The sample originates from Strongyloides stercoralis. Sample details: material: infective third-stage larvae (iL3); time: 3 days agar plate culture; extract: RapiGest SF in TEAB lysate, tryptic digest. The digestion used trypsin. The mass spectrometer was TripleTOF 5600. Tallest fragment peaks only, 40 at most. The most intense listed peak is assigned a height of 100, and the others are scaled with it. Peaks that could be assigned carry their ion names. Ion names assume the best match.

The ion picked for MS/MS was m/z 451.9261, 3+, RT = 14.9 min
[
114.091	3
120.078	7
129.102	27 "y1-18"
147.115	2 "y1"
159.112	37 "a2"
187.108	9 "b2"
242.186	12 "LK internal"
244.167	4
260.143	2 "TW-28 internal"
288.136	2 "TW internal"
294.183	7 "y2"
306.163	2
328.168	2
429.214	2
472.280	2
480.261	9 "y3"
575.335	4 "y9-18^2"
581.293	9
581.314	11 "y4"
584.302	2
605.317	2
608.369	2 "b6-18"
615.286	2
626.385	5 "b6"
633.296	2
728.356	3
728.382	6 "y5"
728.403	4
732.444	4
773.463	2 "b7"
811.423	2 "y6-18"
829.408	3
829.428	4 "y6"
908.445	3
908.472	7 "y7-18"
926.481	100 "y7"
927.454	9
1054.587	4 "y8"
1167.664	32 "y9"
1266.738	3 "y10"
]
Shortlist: {"SVLKPTFTWFK": 0.99}
PTMs: none
Calculated mass: 1352.7493 Da
Mass error: +5.3 ppm
Bonds covered: 10 of 10
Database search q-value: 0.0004
Protein match: Ig-like domain-containing protein (A0A0K0E5A6)
Precursor neutral mass: 1352.756 Da
Stretches of unproven order: none